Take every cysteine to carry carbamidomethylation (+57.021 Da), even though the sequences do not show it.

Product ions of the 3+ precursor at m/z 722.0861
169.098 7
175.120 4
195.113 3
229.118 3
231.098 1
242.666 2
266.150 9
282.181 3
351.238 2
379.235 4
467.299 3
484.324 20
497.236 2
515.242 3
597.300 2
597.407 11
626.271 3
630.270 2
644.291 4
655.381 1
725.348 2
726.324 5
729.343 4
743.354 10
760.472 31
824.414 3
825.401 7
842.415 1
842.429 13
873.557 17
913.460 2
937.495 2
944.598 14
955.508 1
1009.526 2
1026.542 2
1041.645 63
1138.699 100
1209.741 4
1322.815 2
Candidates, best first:
  LDANTEVVIAPPALYLPLVR: very high
Chemical formula: C101H166N24O28; Theoretical neutral mass: 2163.2303 Da; Precursor mass error: +2.8 ppm; Explained intensity: 96%; Bonds covered: 14 of 19; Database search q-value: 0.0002; Order not shown by the fragments: L1-D2, A3-T5, P17-V19
Peak labels: {"169.098": "internal AP", "175.120": "y1", "195.113": "internal PP", "229.118": "b2", "231.098": "internal TE", "242.666": "y4++", "266.150": "internal APP", "282.181": "internal IAP", "379.235": "internal IAPP", "467.299": "y4-NH3", "484.324": "y4", "497.236": "b5-H2O", "515.242": "b5", "597.407": "y5", "626.271": "b6-H2O", "644.291": "b6", "655.381": "internal PPALYL", "725.348": "b7-H2O", "726.324": "b7-NH3", "743.354": "b7", "760.472": "y6", "824.414": "b8-H2O", "825.401": "b8-NH3", "842.429": "b8", "873.557": "y7", "937.495": "b9-H2O", "944.598": "y8", "955.508": "b9", "1009.526": "b10-NH3", "1026.542": "b10", "1041.645": "y9", "1138.699": "y10", "1209.741": "y11", "1322.815": "y12"}

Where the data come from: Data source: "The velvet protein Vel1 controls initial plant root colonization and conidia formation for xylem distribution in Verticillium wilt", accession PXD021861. Species sampled: Verticillium dahliae JR2. Sample conditions: strain: JR2; material: mycelium; medium: potato dextrose medium; time: 72 h growth; extract: GFP-Trap affinity pull-down. For digestion, trypsin was used. These spectra were measured on Q Exactive HF. Fragment m/z values are singly charged equivalents where a charge could be assigned, and as recorded otherwise.